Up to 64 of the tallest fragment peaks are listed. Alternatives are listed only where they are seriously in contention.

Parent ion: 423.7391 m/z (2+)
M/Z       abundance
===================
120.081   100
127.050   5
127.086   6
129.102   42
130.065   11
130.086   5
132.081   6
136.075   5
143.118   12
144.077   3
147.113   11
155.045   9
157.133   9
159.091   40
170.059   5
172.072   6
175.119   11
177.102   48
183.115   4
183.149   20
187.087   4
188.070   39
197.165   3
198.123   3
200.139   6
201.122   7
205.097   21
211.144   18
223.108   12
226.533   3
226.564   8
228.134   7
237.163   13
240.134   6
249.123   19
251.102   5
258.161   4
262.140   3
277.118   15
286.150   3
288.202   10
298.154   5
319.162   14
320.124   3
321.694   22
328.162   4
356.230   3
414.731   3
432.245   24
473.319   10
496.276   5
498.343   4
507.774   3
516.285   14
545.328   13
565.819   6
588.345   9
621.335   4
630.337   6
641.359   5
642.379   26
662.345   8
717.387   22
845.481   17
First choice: GFPLIGDK
Match confidence: 99%
Modified residues: none; Theoretical neutral mass: 845.4647 Da; Precursor error: -1.2 ppm; Share of listed intensity explained: 43%; Backbone bonds with an ion: 6 of 7; Protein: Peroxiredoxin (Ferpe_1805, H9UEB5); Protein positions: 2-9; Taxon: Fervidobacterium pennivorans; Precursor neutral mass: 845.464 Da
Assignments: 120.081 -> Imm-F, 177.102 -> a2, 129.102 -> y1-H2O, 642.379 -> y6, 432.245 -> y4, 321.694 -> y6 2+, 205.097 -> b2, 319.162 -> y3, 545.328 -> y5, 147.113 -> y1, 130.086 -> y1-NH3, 496.276 -> int. PLIGD, 187.087 -> b2-H2O, 262.140 -> y2, 414.731 -> p-H2O 2+

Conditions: The biological source of the sample is Fervidobacterium pennivorans DSM 9078. Sample details: strain: DSM 9078; genome: CP003260. Digestion of the proteins employed trypsin. The experiment used Orbitrap Exploris 480 as its mass spectrometer.